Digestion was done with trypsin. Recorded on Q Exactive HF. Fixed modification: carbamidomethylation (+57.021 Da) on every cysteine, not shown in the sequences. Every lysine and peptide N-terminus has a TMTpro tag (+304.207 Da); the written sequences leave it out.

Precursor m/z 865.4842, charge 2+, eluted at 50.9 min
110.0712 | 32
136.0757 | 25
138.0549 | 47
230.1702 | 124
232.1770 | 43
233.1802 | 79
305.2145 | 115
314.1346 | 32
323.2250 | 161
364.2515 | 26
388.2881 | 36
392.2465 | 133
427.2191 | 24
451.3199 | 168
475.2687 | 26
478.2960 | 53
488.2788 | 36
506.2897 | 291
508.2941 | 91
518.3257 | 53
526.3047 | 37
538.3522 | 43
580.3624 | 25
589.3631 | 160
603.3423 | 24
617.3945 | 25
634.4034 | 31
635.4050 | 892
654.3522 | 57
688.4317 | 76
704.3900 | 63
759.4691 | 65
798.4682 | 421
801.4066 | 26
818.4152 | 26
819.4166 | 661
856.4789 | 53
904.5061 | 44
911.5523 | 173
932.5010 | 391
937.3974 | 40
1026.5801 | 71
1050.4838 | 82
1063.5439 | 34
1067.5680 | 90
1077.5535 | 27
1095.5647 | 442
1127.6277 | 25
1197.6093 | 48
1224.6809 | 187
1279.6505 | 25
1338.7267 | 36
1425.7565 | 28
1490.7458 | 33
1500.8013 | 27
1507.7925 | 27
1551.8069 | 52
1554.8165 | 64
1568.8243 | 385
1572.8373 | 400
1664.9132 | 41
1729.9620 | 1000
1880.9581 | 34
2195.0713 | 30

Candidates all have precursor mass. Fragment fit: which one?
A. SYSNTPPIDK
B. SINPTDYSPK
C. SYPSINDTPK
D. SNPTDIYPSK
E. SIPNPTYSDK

Select D (SNPTDIYPSK). Matched b and y ions stand at 4 for A, 8 for B, 4 for C, 17 for D and 4 for E.

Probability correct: 99%
Marked peaks: {"imm Y": 136.0757, "whole tag": 305.2145, "int PTD": 314.1346, "a1": 364.2515, "b1": 392.2465, "int PTDI": 427.2191, "y1": 451.3199, "a2": 478.2960, "b2-H2O": 488.2788, "b2": 506.2897, "y2": 538.3522, "b3": 603.3423, "y3-H2O": 617.3945, "y3": 635.4050, "b4": 704.3900, "y4": 798.4682, "b5-H2O": 801.4066, "b5": 819.4166, "precursor-H2O++": 856.4789, "a6": 904.5061, "y5": 911.5523, "b6": 932.5010, "y6": 1026.5801, "a7": 1067.5680, "b7-H2O": 1077.5535, "b7": 1095.5647, "y7": 1127.6277, "y8": 1224.6809, "b9": 1279.6505, "y9": 1338.7267, "precursor": 1729.9620}